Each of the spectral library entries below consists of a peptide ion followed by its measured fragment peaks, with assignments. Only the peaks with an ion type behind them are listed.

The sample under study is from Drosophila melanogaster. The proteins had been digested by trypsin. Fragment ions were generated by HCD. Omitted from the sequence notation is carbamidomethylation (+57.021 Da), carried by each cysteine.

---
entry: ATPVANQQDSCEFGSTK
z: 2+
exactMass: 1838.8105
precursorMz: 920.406
data:
  120.082: 77  # imm. F
  129.103: 167  # y1-H2O
  130.087: 117  # y1-NH3
  145.098: 121  # a2
  147.113: 80  # y1
  173.092: 126  # b2
  230.150: 81  # y2-H2O
  248.161: 156  # y2
  252.135: 247  # b3-H2O
  268.167: 407  # int(PVA)
  270.145: 131  # b3
  317.183: 1000  # y3-H2O
  335.193: 104  # y3
  369.214: 112  # b4
  374.206: 77  # y4-H2O
  382.210: 215  # int(PVAN)
  392.217: 327  # y4
  510.268: 154  # int(PVANQ)
  539.284: 287  # y5
  668.324: 163  # y6
  828.360: 143  # y7
  834.372: 405  # y15^2+
  915.390: 275  # y8
  994.464: 78  # b10-H2O
  1030.419: 544  # y9
  1141.449: 193  # y10-NH3
  1158.478: 529  # y10
  1269.507: 217  # y11-NH3
  1286.532: 179  # y11
  1400.577: 431  # y12
  1471.618: 529  # y13
Match probability: 90%